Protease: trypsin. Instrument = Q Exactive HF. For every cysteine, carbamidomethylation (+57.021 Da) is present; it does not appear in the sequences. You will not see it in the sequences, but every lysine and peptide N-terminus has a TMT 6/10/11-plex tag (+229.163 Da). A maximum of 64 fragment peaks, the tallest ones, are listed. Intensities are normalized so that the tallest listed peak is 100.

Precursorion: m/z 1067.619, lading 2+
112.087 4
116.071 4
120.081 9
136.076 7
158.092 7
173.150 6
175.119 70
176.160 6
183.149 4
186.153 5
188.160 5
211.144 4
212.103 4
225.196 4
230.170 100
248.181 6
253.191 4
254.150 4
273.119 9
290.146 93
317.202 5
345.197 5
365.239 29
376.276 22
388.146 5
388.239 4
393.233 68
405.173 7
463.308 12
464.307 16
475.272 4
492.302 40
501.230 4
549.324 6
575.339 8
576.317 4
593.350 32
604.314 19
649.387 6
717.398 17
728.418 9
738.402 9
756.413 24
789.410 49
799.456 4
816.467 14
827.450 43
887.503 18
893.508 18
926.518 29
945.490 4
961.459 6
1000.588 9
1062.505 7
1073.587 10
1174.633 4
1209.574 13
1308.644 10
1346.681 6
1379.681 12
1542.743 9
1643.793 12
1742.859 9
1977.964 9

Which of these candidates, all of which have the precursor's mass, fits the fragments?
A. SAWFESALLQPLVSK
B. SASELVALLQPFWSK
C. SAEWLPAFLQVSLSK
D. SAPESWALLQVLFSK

Result: B, SASELVALLQPFWSK. Tally of matched b and y ions: 4 for A, 12 for B, 4 for C and 4 for D.

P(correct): 99%
Assigned peaks: {"120.08": "immonium F", "230.17": "tag ion", "317.20": "b1+", "376.28": "y1+", "388.24": "b2+", "463.31": "y2+", "475.27": "b3+", "576.32": "a4+", "604.31": "b4+", "649.39": "y3+", "717.40": "b5+", "816.47": "b6+", "887.50": "b7+", "893.51": "y5+", "1000.59": "b8+"}
Probable co-eluting peptide: YVTYAVFTGDASILDDR (2+), giving y1+ 175.12, y2+ 290.15, y3+ 405.17, b2+ 492.30, b3+ 593.35, b4+ 756.41, y7+ 789.41, b5+ 827.45, b6+ 926.52, y9+ 961.46, y10+ 1062.51, b7+ 1073.59, b8+ 1174.63, y11+ 1209.57, y12+ 1308.64, b10+ 1346.68, y13+ 1379.68, y14+ 1542.74, y15+ 1643.79, y16+ 1742.86